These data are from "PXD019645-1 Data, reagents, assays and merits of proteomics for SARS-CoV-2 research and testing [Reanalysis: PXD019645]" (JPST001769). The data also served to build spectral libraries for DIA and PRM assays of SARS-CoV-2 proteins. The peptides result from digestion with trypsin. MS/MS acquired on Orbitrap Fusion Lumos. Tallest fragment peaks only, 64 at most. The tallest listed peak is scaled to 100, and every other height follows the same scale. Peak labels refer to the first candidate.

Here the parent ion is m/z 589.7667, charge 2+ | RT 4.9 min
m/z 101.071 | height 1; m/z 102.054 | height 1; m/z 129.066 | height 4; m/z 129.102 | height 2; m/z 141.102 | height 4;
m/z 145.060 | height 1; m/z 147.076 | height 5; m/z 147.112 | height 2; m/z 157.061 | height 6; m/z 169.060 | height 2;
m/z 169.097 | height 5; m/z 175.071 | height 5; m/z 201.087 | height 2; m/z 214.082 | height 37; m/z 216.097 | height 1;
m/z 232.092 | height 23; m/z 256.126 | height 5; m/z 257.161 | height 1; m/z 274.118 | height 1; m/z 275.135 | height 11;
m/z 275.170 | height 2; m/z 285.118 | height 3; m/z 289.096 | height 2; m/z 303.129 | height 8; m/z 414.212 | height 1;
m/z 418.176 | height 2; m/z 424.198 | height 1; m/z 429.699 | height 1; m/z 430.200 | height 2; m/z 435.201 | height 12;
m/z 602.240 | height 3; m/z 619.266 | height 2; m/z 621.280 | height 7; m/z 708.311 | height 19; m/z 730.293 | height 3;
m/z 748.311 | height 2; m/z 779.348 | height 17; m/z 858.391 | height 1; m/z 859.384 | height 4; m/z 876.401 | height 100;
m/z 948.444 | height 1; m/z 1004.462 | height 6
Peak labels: [(101.07, "Imm-Q"), (129.07, "int(GA)"), (129.10, "y1-H2O"), (141.10, "int(AP-CO)"), (145.06, "int(SG)"), (147.08, "a2"), (147.11, "y1"), (157.06, "b2-H2O"), (169.10, "int(AP)"), (175.07, "b2"), (214.08, "b3-H2O"), (216.10, "int(SGA)"), (232.09, "b3"), (256.13, "int(PAS)"), (257.16, "y2-H2O"), (274.12, "int(SW)"), (275.14, "a4"), (275.17, "y2"), (285.12, "b4-H2O"), (289.10, "int(C(cam)Q)"), (303.13, "b4"), (418.18, "y3-NH3"), (429.70, "y7-H2O++"), (435.20, "y3"), (602.24, "int(PASWC(cam))"), (621.28, "y4"), (708.31, "y5"), (730.29, "int(PASWC(cam)Q)"), (779.35, "y6"), (858.39, "y7-H2O"), (876.40, "y7"), (1004.46, "y9")]
What it could be:
#1 SSGAPASWC(cam)QK [almost certain]
Elemental formula: C49H75N15O17S
Monoisotopic mass: 1177.5186 Da
Bond coverage: 9 of 10
Stretches of unproven order: none